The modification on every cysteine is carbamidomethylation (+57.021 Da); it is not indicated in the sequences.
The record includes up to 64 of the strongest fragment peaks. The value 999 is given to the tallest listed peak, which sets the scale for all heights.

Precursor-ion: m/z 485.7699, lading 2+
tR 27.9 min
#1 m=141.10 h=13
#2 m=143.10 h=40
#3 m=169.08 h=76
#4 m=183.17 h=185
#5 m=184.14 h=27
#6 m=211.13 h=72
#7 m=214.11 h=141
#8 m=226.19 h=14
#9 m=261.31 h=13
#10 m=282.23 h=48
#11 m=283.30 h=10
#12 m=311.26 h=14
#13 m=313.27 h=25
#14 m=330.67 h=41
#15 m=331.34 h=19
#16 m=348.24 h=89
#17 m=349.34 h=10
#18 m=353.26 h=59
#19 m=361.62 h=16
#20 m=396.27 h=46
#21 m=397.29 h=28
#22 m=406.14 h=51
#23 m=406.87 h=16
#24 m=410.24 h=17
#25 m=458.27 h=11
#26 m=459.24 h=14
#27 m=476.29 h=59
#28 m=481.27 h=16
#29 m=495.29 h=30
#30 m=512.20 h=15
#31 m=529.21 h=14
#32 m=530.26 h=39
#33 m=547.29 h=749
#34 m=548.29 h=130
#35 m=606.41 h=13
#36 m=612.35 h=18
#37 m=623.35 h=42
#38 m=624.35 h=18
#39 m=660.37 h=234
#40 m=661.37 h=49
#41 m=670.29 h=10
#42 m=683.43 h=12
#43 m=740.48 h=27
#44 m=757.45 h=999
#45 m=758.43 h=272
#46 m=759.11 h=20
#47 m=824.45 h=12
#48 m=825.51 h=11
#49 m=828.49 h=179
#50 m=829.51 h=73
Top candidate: AAAPIAQSNK
ID confidence: high
Mods: none
Theoretical neutral mass: 969.5243 Da
Explained intensity: 79%
Bonds covered: 6 of 9
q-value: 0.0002
Organism: Bdellovibrio bacteriovorus
Stretches of unproven order: S8-K10
Marked peaks: 757.45: y7 | 547.29: y5 | 758.43: y7 iso1 | 660.37: y6 | 828.49: y8 | 214.11: b3 | 548.29: y5 iso1 | 348.24: y3 | 829.51: y8 iso1 | 476.29: y4 | 661.37: y6 iso1 | 396.27: a5 | 623.35: b7 | 330.67: y6^2+ | 143.10: b2 | 530.26: y5-NH3 | 495.29: b6 | 740.48: y7-NH3 | 624.35: b7 iso1

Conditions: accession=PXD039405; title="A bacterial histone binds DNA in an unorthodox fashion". Sample details: organism: Bdellovibrio bacteriovorus; material: cells; extract: sucrose gradient top fraction (soluble cytosolic proteins); method: LTQ Orbitrap Velos, CID, 120 min stepped gradient. For digestion, trypsin was used. Dissociation method: CID. Fragments were measured at unit resolution, so match them within 0.5 m/z.